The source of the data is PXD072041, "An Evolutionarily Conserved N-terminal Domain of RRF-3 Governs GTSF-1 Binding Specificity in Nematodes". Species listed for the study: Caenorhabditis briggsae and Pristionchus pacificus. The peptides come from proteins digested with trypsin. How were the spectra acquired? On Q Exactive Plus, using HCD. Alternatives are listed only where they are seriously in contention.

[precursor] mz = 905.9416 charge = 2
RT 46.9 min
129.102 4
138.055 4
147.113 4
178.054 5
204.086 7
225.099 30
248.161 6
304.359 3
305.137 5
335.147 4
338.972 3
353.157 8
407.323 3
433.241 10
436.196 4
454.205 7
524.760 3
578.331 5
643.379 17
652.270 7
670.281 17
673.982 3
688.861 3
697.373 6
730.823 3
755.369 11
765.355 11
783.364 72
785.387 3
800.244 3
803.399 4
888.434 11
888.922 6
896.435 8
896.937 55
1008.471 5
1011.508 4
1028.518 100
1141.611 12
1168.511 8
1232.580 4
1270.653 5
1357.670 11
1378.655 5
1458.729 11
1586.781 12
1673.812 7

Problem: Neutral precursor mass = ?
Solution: 1809.869 Da, i.e. (m/z − 1.00728) × 2.

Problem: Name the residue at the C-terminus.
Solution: K, lysine.

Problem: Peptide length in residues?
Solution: Its length is 16 residues.

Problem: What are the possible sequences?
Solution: HSQTSEIPQC(cam)PLGQTK
Estimated probability: 0.99

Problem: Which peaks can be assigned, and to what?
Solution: y1-H2O at 129.102, y1 at 147.113, b2 at 225.099, y2 at 248.161, b3-H2O at 335.147, b3 at 353.157, y4 at 433.241, b4-H2O at 436.196, b4 at 454.205, y6 at 643.379, b6-H2O at 652.270, b6 at 670.281, a7 at 755.369, b7-H2O at 765.355, b7 at 783.364, precursor-H2O++ at 896.937, b9 at 1008.471, y9 at 1028.518, y10 at 1141.611, b10 at 1168.511, y11 at 1270.653, y12 at 1357.670, b12 at 1378.655, y13 at 1458.729, y14 at 1586.781, y15 at 1673.812